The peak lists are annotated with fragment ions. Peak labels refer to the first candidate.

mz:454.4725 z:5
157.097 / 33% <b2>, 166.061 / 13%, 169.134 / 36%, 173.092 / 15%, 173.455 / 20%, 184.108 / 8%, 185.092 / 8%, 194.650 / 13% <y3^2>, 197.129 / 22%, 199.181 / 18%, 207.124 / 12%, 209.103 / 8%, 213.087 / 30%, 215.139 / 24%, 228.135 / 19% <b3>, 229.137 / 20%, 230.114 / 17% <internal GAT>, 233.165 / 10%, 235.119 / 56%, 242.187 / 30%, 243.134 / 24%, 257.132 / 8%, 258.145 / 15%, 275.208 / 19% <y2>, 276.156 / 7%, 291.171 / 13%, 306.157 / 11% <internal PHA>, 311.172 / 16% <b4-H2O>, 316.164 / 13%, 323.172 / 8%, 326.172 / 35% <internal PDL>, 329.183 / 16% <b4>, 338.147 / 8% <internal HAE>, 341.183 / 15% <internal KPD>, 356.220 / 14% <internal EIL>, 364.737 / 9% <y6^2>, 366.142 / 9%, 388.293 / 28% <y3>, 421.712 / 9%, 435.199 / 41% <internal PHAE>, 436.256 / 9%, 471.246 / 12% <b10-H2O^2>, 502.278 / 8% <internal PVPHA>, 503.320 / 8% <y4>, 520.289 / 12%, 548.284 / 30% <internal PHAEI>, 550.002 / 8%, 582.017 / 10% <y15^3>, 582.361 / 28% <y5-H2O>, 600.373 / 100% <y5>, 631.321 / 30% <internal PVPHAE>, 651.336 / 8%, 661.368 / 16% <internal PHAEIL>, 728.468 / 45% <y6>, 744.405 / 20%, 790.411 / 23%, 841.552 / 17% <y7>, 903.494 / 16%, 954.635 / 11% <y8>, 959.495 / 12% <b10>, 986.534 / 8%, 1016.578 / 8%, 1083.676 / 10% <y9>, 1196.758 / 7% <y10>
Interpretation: VGATPVPHAEILELIKPDLKK
P(correct): 0.99
Calculated mass: 2267.3253 Da
Error: +0.4 ppm
Intensity explained: 54%
Neutral mass: 2267.326 Da
Residues whose order the peaks leave open: V1-G2, P5-V6, P7-E10

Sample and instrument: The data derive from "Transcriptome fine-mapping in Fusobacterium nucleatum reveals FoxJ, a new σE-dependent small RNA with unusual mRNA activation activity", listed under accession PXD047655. The sample material stems from Fusobacterium nucleatum subsp. nucleatum ATCC 23726. The digestion used trypsin. Fragmentation: HCD; instrument: Orbitrap Fusion.